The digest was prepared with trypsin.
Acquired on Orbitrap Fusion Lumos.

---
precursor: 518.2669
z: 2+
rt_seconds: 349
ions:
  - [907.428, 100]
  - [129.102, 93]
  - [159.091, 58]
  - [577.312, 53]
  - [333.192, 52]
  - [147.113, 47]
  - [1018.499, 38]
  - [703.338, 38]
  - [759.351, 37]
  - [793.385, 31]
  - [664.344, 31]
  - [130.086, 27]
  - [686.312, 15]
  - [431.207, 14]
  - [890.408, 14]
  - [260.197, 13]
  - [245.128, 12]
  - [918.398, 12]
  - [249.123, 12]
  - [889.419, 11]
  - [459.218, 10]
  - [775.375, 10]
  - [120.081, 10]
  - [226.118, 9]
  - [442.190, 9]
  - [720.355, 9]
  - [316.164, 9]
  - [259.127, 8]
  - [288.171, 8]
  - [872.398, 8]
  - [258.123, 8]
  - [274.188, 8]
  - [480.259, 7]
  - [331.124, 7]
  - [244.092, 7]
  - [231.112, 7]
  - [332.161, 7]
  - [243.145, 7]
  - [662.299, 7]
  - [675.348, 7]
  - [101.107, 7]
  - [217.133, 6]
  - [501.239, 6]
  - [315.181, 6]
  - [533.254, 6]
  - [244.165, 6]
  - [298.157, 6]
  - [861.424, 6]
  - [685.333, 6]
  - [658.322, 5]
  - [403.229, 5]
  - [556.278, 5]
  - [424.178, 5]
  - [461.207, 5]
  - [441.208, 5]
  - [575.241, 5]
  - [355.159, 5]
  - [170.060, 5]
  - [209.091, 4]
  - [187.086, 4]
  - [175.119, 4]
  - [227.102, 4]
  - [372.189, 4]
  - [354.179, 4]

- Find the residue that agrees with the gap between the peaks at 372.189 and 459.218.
  The distance between the peaks is 87.029, which fits the residue mass of serine (S), 87.032.

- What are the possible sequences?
  - KNESPFWK, firm

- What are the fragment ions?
  a1	101.107
imm(F)	120.081
y1-H2O	129.102
y1-NH3	130.086
y1	147.113
imm(W)	159.091
int PF-CO	217.133
b2-NH3	226.118
b2	243.145
int NE	244.092
int PF	245.128
y2-H2O	315.181
y2-NH3	316.164
int NES	331.124
int SPF	332.161
y2	333.192
b3-H2O	354.179
b3-NH3	355.159
b3	372.189
int PFW	431.207
b4-H2O	441.208
b4-NH3	442.190
b4	459.218
y3	480.259
y4	577.312
y5	664.344
a6	675.348
b6-H2O	685.333
b6-NH3	686.312
b6	703.338
y6-H2O	775.375
y6	793.385
a7	861.424
b7-NH3	872.398
b7	889.419
y7-NH3	890.408
y7	907.428

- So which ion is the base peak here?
  The m/z 907.428 peak is y7, meaning the last 7 residues (NESPFWK), charge 1+.

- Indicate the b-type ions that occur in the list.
  b2, b3, b4, b6 and b7.

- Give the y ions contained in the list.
  y1, y2, y3, y4, y5, y6 and y7.